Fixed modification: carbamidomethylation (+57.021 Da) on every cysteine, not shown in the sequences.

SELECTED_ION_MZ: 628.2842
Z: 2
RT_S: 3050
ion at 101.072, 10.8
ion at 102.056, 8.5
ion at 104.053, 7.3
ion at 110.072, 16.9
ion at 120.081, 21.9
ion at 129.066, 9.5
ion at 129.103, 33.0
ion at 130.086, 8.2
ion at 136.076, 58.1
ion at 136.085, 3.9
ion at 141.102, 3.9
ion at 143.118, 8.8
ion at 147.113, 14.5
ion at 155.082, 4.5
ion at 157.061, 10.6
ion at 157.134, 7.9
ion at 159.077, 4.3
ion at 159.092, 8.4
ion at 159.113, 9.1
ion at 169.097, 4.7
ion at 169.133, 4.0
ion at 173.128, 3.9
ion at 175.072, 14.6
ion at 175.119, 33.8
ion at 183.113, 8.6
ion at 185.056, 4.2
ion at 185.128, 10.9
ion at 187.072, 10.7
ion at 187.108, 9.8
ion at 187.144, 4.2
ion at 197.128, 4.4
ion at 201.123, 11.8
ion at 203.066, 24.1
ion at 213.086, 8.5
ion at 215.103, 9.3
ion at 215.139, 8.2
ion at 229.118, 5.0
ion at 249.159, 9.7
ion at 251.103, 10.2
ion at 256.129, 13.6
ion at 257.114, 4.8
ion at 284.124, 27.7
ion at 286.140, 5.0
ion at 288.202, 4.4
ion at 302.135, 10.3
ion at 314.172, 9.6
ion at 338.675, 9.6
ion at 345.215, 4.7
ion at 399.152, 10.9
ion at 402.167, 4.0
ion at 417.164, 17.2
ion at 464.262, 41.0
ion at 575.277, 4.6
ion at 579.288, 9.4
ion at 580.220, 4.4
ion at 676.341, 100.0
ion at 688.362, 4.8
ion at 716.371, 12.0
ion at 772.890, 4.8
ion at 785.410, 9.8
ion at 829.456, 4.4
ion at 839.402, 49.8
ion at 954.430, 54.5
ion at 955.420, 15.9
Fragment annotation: imm(F) = 120.081, imm(Y) = 136.076, internal SV-CO = 159.113, internal SV-H2O = 169.097, a2+ = 175.072, y1+ = 175.119, b2-H2O+ = 185.056, internal SV = 187.108, b2+ = 203.066, internal PD = 213.086, internal VD = 215.103, b3-H2O+ = 284.124, b3+ = 302.135, y6++ = 338.675, b4-H2O+ = 399.152, b4+ = 417.164, y4+ = 464.262, y5+ = 579.288, b5+ = 580.220, y6+ = 676.341, y7+ = 839.402, y8+ = 954.430
Candidate peptides:
1. DSVDYPDFAAR	0.99
Elemental formula: C55H78N14O20
Calculated monoisotopic mass: 1254.5517 Da
Matched intensity: 60%
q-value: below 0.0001
From protein: Ribose 5-phosphate isomerase B (rpiB, Q1D344)
Protein's organism: Myxococcus xanthus

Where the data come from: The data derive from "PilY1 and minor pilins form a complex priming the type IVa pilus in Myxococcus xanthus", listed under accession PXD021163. Source organism: Myxococcus xanthus DK 1622. Experimental condition: strain: DK1622 derivative. Protease for the digest: trypsin. Instrument = Q Exactive.